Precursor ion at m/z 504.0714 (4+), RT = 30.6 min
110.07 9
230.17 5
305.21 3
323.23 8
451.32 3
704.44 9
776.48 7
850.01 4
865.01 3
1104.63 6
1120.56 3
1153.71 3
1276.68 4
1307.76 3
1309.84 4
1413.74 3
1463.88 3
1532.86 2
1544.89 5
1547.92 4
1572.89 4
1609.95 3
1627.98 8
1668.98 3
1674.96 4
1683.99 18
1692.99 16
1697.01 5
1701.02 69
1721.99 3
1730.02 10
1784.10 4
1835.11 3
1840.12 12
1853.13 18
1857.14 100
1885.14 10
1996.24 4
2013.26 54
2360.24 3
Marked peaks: y1 at 451.32; y4 at 776.48; y6 at 1309.84; b3 at 704.44; b7 at 1463.88; p at 2013.26; intact tag at 305.21
Plausible peptides:
1. RK[TMTpro]DTK[TMTpro]PEVK[TMTpro] (75%)

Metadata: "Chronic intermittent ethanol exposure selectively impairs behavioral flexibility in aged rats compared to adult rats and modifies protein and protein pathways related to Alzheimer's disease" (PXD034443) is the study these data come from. Sample from Rattus norvegicus. Recorded for this sample: material: hippocampus; time: young adult (8 weeks old at start); tmt mix: ethanol gavage and water gavage rats; fraction: 8. The proteins underwent trypsin digestion. Instrument | Q Exactive HF.